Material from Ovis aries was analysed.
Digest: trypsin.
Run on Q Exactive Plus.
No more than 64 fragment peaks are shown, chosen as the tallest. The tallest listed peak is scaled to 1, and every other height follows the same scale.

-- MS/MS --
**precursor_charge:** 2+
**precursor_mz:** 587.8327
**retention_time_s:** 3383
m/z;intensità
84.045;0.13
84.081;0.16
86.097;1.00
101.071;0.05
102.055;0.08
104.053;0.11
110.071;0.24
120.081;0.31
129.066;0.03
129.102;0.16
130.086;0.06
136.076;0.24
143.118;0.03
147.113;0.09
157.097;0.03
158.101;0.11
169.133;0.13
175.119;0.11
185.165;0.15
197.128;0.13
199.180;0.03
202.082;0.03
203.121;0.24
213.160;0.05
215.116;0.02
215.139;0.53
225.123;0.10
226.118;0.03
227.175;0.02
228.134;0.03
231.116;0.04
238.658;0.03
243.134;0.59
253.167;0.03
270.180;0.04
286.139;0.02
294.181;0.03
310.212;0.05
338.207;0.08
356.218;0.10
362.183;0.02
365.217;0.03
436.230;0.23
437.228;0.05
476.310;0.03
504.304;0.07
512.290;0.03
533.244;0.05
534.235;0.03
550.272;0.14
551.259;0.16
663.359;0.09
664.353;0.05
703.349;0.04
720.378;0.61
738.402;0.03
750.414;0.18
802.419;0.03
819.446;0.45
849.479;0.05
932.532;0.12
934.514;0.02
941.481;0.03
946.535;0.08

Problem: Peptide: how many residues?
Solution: 11 residues long.

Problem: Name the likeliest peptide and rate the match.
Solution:
- ELIVGINGFGR - 99%

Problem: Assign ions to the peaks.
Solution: 86.10 (Imm-L/I) | 720.38 (y7+) | 243.13 (b2+) | 215.14 (a2+) | 819.45 (y8+) | 120.08 (Imm-F) | 436.23 (y4+) | 129.10 (int. VG-CO) | 185.17 (int. IV-CO) | 550.27 (y5+) | 84.05 (Imm-E-H2O) | 932.53 (y9+) | 175.12 (y1+) | 225.12 (b2-H2O+) | 356.22 (b3+) | 663.36 (y6+) | 338.21 (b3-H2O+) | 102.06 (a1+) | 533.24 (y5-NH3+) | 213.16 (int. IV) | 703.35 (y7-NH3+) | 270.18 (int. IVG) | 199.18 (int. LI-CO) | 802.42 (y8-NH3+) | 157.10 (int. VG) | 228.13 (int. IN) | 362.18 (y3-NH3+) | 215.12 (y2-NH3+) | 227.18 (int. LI)

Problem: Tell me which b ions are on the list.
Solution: b2 and b3.

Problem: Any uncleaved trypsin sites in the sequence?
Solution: Missed sites: 0.